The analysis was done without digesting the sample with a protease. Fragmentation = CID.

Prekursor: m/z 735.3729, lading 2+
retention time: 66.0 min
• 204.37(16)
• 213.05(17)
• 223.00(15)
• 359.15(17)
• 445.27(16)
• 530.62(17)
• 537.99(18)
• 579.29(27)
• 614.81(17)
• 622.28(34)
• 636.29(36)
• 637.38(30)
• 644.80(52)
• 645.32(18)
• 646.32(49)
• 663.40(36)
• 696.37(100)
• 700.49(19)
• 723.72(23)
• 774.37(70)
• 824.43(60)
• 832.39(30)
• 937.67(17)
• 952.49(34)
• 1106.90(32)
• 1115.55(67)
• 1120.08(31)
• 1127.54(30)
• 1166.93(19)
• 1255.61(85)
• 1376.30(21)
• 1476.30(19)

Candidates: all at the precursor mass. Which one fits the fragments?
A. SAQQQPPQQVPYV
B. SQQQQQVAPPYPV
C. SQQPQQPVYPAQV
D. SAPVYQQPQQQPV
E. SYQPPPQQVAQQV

(D)
Count the b and y ions that match: 0 for A, 1 for B, 0 for C, 8 for D and 0 for E.

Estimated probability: 99%
Assigned peaks:
696.37 → y6
1255.61 → b11
774.37 → b7
1115.55 → y9
824.43 → y7
646.32 → b6
952.49 → y8
1127.54 → b10
579.29 → PQQQP internal